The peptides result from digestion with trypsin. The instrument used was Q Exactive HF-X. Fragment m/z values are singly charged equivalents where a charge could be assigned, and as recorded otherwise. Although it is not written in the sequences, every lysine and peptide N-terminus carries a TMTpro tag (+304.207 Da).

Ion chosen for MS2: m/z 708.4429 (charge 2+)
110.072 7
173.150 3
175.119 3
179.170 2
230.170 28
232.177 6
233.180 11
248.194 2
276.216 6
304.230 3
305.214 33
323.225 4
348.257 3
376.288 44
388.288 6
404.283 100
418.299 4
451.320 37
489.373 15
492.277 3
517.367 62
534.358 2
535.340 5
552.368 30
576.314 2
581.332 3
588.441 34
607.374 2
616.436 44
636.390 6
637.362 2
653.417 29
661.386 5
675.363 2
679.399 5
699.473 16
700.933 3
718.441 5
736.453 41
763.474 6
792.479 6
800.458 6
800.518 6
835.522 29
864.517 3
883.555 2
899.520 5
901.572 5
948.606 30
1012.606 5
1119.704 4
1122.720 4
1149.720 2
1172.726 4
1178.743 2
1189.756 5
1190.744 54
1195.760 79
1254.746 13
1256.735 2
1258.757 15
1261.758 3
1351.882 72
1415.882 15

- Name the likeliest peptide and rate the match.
  - VIVM[Oxidation]TTK: very high

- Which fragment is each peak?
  [(305.214, "tag ion"), (376.288, "a_1"), (404.283, "b_1"), (451.320, "y_1"), (489.373, "a_2"), (517.367, "b_2"), (534.358, "y_2-H2O"), (535.340, "y_2-NH3"), (552.368, "y_2"), (588.441, "a_3"), (616.436, "b_3"), (636.390, "y_3-NH3"), (653.417, "y_3"), (699.473, "b_4-CH4SO"), (736.453, "y_4-CH4SO"), (763.474, "b_4"), (800.458, "y_4"), (800.518, "b_5-CH4SO"), (835.522, "y_5-CH4SO"), (864.517, "b_5"), (899.520, "y_5"), (901.572, "b_6-CH4SO"), (948.606, "y_6-CH4SO"), (1012.606, "y_6"), (1415.882, "prec")]

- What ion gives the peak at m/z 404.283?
  Peak at m/z 404.283, assigned b_1: the first residue (V), charge 1+.

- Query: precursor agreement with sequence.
  The error is -0.2 ppm, given a calculated m/z of 708.4430.

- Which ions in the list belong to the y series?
  y1, y2, y3, y4, y5 and y6.